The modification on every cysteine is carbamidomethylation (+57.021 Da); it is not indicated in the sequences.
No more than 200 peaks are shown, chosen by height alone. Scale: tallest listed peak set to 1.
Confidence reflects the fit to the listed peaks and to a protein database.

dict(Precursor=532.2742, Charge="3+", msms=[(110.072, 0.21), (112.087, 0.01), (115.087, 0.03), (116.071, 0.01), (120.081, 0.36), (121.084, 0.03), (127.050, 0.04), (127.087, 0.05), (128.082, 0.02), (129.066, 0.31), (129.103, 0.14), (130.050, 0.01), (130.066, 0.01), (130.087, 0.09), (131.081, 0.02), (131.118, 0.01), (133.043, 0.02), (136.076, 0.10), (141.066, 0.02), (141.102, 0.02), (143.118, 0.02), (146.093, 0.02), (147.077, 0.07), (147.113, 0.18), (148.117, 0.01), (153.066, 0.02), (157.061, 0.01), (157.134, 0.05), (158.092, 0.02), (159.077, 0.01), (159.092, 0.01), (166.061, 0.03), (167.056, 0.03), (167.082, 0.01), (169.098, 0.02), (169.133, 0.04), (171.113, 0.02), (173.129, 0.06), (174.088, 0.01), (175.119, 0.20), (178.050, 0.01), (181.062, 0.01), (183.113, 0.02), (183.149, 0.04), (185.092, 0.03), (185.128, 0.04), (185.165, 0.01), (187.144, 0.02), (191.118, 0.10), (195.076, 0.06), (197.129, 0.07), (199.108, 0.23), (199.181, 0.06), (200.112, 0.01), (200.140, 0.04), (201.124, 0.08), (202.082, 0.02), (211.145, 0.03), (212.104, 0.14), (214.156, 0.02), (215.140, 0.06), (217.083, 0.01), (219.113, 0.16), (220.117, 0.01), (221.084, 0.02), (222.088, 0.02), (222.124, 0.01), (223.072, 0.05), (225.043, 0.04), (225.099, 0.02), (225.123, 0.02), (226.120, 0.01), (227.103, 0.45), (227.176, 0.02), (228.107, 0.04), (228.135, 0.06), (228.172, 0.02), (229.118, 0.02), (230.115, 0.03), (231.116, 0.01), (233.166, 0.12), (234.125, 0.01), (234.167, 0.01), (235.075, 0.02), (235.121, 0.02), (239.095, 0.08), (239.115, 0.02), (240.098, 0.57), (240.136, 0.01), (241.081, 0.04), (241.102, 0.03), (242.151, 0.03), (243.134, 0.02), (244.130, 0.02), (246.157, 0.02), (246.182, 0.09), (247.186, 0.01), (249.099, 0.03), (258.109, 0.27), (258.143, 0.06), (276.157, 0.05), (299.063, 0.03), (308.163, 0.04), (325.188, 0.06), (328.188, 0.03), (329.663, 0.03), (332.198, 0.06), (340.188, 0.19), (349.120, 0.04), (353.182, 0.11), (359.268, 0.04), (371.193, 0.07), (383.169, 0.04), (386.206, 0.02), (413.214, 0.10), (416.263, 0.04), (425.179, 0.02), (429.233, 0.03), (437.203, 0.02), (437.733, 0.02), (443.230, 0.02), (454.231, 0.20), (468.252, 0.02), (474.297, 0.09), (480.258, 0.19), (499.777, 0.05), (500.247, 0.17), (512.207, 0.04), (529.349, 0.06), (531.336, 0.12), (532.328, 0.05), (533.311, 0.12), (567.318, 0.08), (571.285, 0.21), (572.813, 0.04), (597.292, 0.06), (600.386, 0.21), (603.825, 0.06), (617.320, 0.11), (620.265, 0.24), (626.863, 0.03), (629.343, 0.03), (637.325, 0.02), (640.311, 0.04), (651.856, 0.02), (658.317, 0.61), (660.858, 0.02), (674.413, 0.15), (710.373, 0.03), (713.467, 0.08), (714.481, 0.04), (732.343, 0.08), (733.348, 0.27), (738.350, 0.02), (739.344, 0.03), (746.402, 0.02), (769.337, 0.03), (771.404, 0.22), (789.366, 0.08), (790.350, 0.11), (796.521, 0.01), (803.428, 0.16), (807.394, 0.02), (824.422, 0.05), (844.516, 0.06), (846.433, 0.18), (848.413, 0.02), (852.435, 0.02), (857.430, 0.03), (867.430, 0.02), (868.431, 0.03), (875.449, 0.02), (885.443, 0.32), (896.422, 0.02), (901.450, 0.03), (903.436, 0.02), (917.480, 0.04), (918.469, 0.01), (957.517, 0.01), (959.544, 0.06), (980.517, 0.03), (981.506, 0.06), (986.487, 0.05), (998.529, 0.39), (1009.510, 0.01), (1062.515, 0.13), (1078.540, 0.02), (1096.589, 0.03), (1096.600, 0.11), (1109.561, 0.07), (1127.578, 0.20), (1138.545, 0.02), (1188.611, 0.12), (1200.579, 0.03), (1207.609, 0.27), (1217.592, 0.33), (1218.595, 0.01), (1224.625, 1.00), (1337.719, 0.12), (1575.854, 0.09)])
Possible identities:
- EQLPELNLSASHEK 99%
Molecular formula: C68H111N19O25; Mass error: +0.6 ppm; Explained intensity: 51%; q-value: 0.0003; Taxon: Enterobacter cloacae; Neutral mass: 1593.801 Da; Stretches of unproven order: E1-Q2
Fragment ions:
110.072  Imm-H
129.103  y1-H2O
130.066  y2-NH3 2+
130.087  y1-NH3
131.081  internal SA-CO
141.066  internal SA-H2O
147.113  y1
148.117  y1 13C
159.077  internal SA
173.129  internal LS-CO
183.113  internal LS-H2O
183.149  internal LP-CO
199.108  internal PE-CO
200.112  internal PE-CO 13C
200.140  internal LN-CO
201.124  internal LS
211.145  internal LP
214.156  internal QL-CO
215.140  internal EL-CO
225.099  internal SH
225.123  internal EL-H2O
227.103  internal PE
228.107  internal PE 13C
228.135  internal LN
230.115  a2
231.116  a2 13C
240.098  b2-H2O
241.081  b2-NH3
241.102  b2-H2O 13C
242.151  internal QL
243.134  internal EL
258.109  b2
258.143  y2-H2O
276.157  y2
329.663  y6 2+
340.188  internal LPE
353.182  b3-H2O
371.193  b3
383.169  internal SASH
386.206  y7 2+
413.214  y3
425.179  internal ASHE
443.230  y8 2+
454.231  internal PELN
468.252  b4
500.247  y4
567.318  internal PELNL
571.285  y5
597.292  b5
640.311  y6-H2O
658.317  y6
710.373  b6
771.404  y7
807.394  b7-NH3
824.422  b7
867.430  y8-H2O
885.443  y8
980.517  y9-H2O
981.506  y9-NH3
998.529  y9
1078.540  b10-NH3
1109.561  y10-H2O
1127.578  y10
1207.609  y11-NH3
1224.625  y11
1337.719  y12

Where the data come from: Species sampled: Enterobacter cloacae. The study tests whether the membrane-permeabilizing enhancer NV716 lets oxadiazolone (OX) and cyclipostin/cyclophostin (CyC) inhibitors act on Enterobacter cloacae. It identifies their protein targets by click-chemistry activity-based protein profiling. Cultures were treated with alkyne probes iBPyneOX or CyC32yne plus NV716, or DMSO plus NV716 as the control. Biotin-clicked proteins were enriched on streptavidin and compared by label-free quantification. Sample conditions: strain: ATCC 23355; material: cell lysate; extract: streptavidin enrichment of click-labelled proteins. Peptides were produced with trypsin as the protease. MS used: Q Exactive Plus. Processing: isotope clusters collapsed and converted to charge 1; other peaks left as measured.